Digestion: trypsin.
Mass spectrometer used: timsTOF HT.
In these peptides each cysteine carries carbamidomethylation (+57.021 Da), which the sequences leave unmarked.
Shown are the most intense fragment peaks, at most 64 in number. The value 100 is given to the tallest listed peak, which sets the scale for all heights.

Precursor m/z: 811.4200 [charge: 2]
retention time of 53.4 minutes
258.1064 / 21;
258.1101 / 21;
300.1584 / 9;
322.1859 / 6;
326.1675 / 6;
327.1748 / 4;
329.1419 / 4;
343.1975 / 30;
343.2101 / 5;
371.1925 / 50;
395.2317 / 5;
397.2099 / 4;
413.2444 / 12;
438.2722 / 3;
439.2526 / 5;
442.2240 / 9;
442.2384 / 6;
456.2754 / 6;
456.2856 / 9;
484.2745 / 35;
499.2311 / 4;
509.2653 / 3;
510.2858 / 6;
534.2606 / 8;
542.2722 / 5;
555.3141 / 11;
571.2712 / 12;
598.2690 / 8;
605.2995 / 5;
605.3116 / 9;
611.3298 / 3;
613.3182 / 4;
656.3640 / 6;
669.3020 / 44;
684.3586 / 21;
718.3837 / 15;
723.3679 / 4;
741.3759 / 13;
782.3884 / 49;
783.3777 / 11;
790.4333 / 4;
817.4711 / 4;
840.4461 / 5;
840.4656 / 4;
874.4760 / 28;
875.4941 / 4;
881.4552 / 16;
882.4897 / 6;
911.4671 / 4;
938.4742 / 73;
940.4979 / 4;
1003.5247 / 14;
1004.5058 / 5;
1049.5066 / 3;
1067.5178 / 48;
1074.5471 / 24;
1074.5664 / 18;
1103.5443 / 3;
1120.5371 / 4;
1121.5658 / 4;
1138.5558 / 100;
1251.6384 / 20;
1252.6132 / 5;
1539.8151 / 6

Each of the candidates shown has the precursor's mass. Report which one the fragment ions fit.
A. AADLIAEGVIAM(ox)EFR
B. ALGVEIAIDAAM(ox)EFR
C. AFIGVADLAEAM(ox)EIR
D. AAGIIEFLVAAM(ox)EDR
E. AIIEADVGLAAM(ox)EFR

Which one? A, AADLIAEGVIAM(ox)EFR. Matched b and y ion counts: 17 for A, 4 for B, 0 for C, 3 for D and 5 for E.

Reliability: almost certain
Assigned peaks:
mz,ion
258.1101,b3
322.1859,y2
343.1975,a4
371.1925,b4
484.2745,b5
534.2606,y9²⁺
555.3141,b6
598.2690,y4
605.2995,y5-CH4SO
656.3640,a7
669.3020,y5
684.3586,b7
718.3837,y6-CH4SO
723.3679,b8-H2O
741.3759,b8
782.3884,y6
840.4461,b9
874.4760,y8-CH4SO
881.4552,y7
938.4742,y8
1003.5247,y9-CH4SO
1049.5066,y9-H2O
1067.5178,y9
1120.5371,y10-H2O
1138.5558,y10
1251.6384,y11